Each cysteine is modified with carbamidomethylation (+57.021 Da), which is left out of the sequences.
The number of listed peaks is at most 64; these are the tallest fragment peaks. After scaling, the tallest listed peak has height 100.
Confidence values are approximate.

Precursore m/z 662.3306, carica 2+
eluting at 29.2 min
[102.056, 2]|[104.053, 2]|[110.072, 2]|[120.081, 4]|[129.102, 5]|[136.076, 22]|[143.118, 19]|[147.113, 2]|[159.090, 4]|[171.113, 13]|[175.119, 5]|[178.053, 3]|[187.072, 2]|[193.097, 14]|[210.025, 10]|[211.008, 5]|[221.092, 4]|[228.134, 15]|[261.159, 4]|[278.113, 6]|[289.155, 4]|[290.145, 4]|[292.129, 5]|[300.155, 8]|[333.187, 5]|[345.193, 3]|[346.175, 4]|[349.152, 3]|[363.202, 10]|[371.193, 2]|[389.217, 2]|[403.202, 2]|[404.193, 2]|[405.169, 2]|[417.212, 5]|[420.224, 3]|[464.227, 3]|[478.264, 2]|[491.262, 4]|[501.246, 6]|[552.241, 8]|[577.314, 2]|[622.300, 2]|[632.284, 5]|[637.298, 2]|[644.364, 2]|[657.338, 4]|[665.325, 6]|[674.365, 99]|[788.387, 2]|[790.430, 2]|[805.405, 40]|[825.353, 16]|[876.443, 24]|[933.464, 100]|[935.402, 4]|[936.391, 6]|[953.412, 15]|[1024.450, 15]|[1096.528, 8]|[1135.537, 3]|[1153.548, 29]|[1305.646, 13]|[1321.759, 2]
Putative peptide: GLGYGAMPIMGTR
Posterior probability: 0.99
Precursor mass error: -0.7 ppm
Share of listed intensity explained: 69%
Cleavages seen: 10 of 12
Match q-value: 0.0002
From protein: Hsp20/alpha crystallin superfamily protein (ACA1_209250, L8GZP5)
Taxon: Acanthamoeba castellanii
Precursor neutral mass: 1322.647 Da
Peak identities:
[102.056, 2] = none|[104.053, 2] = imm(M)|[110.072, 2] = none|[120.081, 4] = none|[129.102, 5] = none|[136.076, 22] = imm(Y)|[143.118, 19] = a2|[147.113, 2] = none|[159.090, 4] = none|[171.113, 13] = b2|[175.119, 5] = y1|[178.053, 3] = none|[187.072, 2] = none|[193.097, 14] = internal-GY-CO|[210.025, 10] = none|[211.008, 5] = none|[221.092, 4] = internal-GY|[228.134, 15] = b3|[261.159, 4] = none|[278.113, 6] = internal-GYG|[289.155, 4] = none|[290.145, 4] = none|[292.129, 5] = internal-YGA|[300.155, 8] = none|[333.187, 5] = y3|[345.193, 3] = none|[346.175, 4] = none|[349.152, 3] = internal-GYGA|[363.202, 10] = none|[371.193, 2] = none|[389.217, 2] = none|[403.202, 2] = y7 2+|[404.193, 2] = none|[405.169, 2] = none|[417.212, 5] = none|[420.224, 3] = none|[464.227, 3] = y4|[478.264, 2] = none|[491.262, 4] = none|[501.246, 6] = b6-H2O|[552.241, 8] = none|[577.314, 2] = y5|[622.300, 2] = none|[632.284, 5] = b7-H2O|[637.298, 2] = none|[644.364, 2] = none|[657.338, 4] = y6-NH3|[665.325, 6] = none|[674.365, 99] = y6|[788.387, 2] = none|[790.430, 2] = none|[805.405, 40] = y7|[825.353, 16] = none|[876.443, 24] = y8|[933.464, 100] = y9|[935.402, 4] = none|[936.391, 6] = none|[953.412, 15] = none|[1024.450, 15] = none|[1096.528, 8] = y10|[1135.537, 3] = y11-H2O|[1153.548, 29] = y11|[1305.646, 13] = none|[1321.759, 2] = none

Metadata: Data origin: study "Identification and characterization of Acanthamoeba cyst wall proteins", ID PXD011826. The sample derives from Acanthamoeba castellanii str. Neff. Sample conditions: strain: Neff; material: purified mature cyst walls. Enzyme: trypsin.